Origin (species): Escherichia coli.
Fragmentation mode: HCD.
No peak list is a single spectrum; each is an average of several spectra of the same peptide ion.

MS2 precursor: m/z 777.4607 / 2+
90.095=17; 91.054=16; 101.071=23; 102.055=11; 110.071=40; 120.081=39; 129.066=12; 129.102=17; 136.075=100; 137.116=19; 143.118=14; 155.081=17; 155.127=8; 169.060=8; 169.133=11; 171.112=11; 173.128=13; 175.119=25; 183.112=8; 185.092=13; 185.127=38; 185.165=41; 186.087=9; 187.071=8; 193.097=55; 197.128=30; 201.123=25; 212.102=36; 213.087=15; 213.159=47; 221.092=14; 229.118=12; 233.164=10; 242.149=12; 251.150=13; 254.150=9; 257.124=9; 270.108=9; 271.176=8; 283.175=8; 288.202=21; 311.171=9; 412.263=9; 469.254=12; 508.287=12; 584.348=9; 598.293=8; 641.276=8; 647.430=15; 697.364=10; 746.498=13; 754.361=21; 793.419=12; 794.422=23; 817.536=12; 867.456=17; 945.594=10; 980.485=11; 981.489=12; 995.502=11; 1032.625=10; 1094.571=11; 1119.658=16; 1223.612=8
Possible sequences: {"VLLFGQAIQTAGTVK[Label:13C(6)15N(2)]": "90%"}
Modifications: a heavy SILAC label on K15
Intensity explained: 17%
Bond coverage: 4 of 14
From protein: Peptide chain release factor RF3 (prfC, P0A7I4)
Taxon: Escherichia coli
Order taken from the database: V1-L2, L3-Q9, T10-A11, G12-V14
Explained peaks: 155.13 [y1], 412.26 [y4], 584.35 [y6], 213.16 [b2], 137.12 [y1-H2O], 185.17 [a2], 101.07 [imm Q], 120.08 [imm F]